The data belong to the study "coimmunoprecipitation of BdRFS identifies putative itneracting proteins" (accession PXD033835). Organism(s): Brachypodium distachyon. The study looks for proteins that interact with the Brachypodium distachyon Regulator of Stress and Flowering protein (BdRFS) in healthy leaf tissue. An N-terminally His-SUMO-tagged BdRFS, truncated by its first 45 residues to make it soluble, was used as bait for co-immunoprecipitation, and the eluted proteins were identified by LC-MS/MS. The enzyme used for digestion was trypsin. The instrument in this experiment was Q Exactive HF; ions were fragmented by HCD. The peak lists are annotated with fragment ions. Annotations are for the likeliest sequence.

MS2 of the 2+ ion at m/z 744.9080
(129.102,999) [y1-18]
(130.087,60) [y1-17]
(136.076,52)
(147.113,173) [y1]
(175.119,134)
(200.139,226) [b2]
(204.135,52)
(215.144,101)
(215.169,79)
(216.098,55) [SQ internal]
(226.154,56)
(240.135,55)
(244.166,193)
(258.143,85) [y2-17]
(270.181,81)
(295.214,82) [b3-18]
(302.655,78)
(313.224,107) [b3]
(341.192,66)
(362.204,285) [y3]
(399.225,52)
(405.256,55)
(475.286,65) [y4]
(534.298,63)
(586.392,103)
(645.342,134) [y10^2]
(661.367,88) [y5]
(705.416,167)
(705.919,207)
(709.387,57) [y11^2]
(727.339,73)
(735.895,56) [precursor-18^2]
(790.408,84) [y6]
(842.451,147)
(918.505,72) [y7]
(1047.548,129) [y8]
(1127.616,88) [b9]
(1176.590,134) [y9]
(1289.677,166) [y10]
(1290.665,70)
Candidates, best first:
  AKLEEKEWISQK (prob. 0.99)
Mods: none
Formula: C67H109N17O21
Monoisotopic mass: 1487.7984 Da
Precursor error: +2.0 ppm
Cleavages seen: 10 of 11
From protein: 30S ribosomal protein 3, chloroplastic (LOC100822916, I1IYH9)
Residues: 144-155
Precursor neutral mass: 1487.801 Da